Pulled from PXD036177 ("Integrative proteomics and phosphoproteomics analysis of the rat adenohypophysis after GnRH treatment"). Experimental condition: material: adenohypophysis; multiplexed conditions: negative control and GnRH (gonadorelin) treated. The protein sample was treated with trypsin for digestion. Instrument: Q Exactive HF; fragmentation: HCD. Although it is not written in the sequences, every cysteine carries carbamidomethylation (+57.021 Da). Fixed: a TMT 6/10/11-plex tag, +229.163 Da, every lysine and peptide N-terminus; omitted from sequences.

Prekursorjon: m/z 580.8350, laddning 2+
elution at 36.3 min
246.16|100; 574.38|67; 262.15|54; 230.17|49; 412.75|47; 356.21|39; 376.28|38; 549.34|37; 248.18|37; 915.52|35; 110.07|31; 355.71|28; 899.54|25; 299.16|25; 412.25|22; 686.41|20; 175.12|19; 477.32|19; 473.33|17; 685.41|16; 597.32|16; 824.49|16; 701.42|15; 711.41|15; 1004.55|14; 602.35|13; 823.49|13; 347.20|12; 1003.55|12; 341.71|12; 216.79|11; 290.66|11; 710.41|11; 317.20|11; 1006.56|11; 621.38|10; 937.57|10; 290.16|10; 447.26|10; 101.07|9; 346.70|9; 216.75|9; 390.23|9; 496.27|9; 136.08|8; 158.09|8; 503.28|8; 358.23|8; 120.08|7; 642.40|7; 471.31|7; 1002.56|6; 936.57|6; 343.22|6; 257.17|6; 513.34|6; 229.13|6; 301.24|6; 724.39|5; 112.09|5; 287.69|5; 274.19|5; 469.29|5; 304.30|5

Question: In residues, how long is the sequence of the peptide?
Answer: It contains 8 residues.

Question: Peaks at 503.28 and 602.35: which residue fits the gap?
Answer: The step is 99.07; valine (V) has residue mass 99.07 and matches it.

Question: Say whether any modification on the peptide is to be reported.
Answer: No modifications to list.

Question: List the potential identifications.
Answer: SWVVVDAR (firm, 99%)

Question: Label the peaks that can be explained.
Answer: R-NH3 immonium (112.09) | y1-NH3+ (158.09) | y1+ (175.12) | y2-NH3+ (229.13) | cleaved tag (230.17) | y2+ (246.16) | b1+ (317.20) | b2+ (503.28) | b3+ (602.35) | b4+ (701.42) | b6+ (915.52)

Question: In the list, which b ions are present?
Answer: b1, b2, b3, b4 and b6.

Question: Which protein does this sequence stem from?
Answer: X-ray repair cross complementing 5 (Xrcc5, A0ABK0LB79), residues 419 to 426; number of other genes with the same peptide: 1.

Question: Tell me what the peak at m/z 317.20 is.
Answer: m/z 317.20 = b1+; the first residue (S), charge 1+.

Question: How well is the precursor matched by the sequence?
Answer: The m/z calculates to 580.8349, so the error is +0.2 ppm.